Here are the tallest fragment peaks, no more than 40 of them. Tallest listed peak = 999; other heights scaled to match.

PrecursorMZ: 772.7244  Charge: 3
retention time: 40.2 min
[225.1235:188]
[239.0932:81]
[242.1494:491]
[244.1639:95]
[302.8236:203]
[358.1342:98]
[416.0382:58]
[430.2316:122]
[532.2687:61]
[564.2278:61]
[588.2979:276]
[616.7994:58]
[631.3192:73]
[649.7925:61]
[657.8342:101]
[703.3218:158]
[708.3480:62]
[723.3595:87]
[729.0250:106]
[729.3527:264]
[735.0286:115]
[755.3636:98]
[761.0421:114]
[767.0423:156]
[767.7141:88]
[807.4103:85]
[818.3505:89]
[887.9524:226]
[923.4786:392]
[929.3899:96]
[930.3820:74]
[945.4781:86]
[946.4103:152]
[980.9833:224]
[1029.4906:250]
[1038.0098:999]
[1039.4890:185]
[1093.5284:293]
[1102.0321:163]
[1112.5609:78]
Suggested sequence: IQNDAGVRIQFKQDDGTGPEK
Estimated confidence: 0.99
Close rivals: none in contention
Modified residues: none
Calculated monoisotopic mass: 2315.1506 Da
Share of listed intensity explained: 70%
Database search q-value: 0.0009
Protein match: Far upstream element-binding protein 2 (Khsrp, Q3U0V1)
Protein positions: 349-369
Species: Mus musculus
Observed mass: 2315.151 Da
Assignments: y19++ = 1038.01 | b2 = 242.15 | y17++ = 923.48 | y20-NH3++ = 1093.53 | y6 = 588.30 | y19-NH3++ = 1029.49 | y16++ = 887.95 | y18++ = 980.98 | b2-NH3 = 225.12 | y20++ = 1102.03 | y7 = 703.32 | p-NH3+++ = 767.04 | y9 = 946.41 | y4 = 430.23 | y20+++ = 735.03 | QND internal = 358.13 | y9-NH3 = 929.39 | y8 = 818.35 | y13-NH3++ = 723.36 | b14++ = 807.41

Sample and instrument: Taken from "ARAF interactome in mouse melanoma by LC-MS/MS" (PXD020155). Sample: Mus musculus. Conditions of this sample: strain: NRAS-mutated mouse melanoma cells; material: cultured melanoma cells; medium: HAM F-12 with 10% fetal bovine serum; extract: anti-ARAF immunoprecipitation, on-bead tryptic digest. Protease for the digest: trypsin. Recorded with HCD fragmentation (instrument: Q Exactive HF-X).